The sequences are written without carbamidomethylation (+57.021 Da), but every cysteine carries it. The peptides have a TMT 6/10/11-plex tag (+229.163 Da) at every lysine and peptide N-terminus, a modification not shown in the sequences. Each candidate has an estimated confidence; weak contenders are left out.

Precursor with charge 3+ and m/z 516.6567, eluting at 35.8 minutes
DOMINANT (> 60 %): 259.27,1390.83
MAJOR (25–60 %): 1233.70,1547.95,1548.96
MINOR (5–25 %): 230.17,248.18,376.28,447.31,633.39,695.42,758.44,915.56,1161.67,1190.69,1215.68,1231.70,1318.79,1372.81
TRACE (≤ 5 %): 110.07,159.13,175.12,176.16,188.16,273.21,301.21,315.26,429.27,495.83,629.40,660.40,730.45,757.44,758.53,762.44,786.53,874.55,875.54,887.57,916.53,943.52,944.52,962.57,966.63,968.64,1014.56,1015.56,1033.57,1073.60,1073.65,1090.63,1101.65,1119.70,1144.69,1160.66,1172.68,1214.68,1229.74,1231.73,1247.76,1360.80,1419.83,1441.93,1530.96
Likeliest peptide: AQKEWAK
Assignment confidence: very likely, 90%
Next best: none close
PTMs: only the fixed ones | Theoretical neutral mass: 1546.9440 Da | Precursor mass error: +2.8 ppm | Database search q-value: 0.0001 | Organism: Bacillus subtilis
Fragment assignments: parent iso1 1548.96, parent 1547.95, intact tag 230.17, y1 376.28, y2 447.31, y3 633.39, b5 1101.65, y4 762.44, b1 301.21, y6 1247.76, a5 1073.65, b6 1172.68, b2 429.27, a1 273.21, y5 1119.70, b3 786.53, a3 758.53, a6 1144.69, y6-H2O 1229.74

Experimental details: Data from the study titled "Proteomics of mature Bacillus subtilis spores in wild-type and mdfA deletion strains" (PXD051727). Origin (species): Bacillus subtilis PY79. The sample was digested using trypsin. The mass spectrometer was Orbitrap Fusion.